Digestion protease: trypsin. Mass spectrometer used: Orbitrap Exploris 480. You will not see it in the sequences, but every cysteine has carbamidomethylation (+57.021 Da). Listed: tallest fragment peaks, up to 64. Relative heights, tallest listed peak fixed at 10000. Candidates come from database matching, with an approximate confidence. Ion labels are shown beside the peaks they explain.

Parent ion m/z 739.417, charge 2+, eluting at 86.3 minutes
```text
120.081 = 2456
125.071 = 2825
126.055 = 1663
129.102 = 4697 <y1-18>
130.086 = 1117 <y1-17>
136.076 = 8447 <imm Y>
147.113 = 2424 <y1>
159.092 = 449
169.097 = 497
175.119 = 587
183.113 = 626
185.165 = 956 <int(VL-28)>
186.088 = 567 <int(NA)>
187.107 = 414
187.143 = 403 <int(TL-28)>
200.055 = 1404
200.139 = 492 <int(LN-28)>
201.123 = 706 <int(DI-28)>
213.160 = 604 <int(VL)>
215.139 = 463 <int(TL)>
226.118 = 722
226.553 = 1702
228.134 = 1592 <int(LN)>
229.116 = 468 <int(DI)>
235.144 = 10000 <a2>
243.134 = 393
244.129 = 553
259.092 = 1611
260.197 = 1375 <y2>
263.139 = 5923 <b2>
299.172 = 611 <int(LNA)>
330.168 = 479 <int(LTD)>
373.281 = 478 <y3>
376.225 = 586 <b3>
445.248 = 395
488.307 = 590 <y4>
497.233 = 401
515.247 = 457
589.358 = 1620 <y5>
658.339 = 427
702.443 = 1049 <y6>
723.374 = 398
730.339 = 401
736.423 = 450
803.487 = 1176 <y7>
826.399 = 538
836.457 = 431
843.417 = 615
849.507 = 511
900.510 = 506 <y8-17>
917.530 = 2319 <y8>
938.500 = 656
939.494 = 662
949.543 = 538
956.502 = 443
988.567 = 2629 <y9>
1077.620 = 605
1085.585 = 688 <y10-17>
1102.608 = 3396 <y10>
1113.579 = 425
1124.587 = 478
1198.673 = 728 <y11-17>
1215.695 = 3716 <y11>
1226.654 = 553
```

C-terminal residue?
That is lysine (K).

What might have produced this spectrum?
{"YVLNANTLTDIIK": 0.99}

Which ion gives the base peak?
The ion a2 accounts for m/z 235.144: the first 2 residues (YV), charge 1+, minus CO.

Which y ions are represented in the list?
y1, y2, y3, y4, y5, y6, y7, y8, y9, y10 and y11.

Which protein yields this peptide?
ABC-type Fe3+-hydroxamate transport system, periplasmic component (Ferpe_0795, H9UBL8), residues 123 to 135.

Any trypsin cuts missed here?
Missed cleavages: none.